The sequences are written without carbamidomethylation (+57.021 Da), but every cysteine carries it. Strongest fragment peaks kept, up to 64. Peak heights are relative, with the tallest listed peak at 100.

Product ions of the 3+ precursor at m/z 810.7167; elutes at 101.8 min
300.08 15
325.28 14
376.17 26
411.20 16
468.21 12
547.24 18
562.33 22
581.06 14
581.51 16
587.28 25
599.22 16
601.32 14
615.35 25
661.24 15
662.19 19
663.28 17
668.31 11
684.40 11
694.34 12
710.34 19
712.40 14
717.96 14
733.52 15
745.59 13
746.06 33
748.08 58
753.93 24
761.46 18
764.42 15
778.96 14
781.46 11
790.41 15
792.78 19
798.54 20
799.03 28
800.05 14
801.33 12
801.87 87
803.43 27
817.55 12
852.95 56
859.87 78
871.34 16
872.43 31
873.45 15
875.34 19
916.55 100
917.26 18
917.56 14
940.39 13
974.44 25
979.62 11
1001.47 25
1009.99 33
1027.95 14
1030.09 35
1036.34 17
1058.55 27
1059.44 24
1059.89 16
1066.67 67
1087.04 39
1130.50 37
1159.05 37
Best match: LGSGGGGLLLDWMHGSQTTADGSGR - 0.99
Mods: none
Elemental formula: C101H160N32O36S
Calculated mass: 2429.1394 Da
Mass error: -4.6 ppm
Matched intensity: 43%
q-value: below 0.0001
Measured neutral mass: 2429.128 Da
Stretches of unproven order: G7-L8, W12-M13, S16-Q17, A20-D21, G22-R25
Fragment assignments: 376.17: y4; 411.20: b6-H2O; 468.21: b7-H2O; 562.33: y6; 587.28: y12++; 599.22: b8; 694.34: b9-H2O; 712.40: b9; 746.06: y14++; 764.42: y8; 803.43: y15++; 859.87: y16++; 875.34: y9-NH3 or b18-H2O++; 916.55: y17++; 940.39: b11; 979.62: y10; 1001.47: y19++; 1027.95: b21++; 1030.09: y20++; 1036.34: y11; 1058.55: y21++; 1087.04: y22++; 1130.50: y23++; 1159.05: y24++

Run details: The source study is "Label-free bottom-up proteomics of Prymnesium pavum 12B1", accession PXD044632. Species sampled: Prymnesium parvum. Sample details: strain: 12B1; material: lyophilized cell pellet; extract: tryptic peptides (urea/SDS lysate). enzyme=trypsin. Peptides were fragmented with CID and the spectra were recorded on Orbitrap Fusion. Fragments were measured at unit resolution, so match them within 0.5 m/z.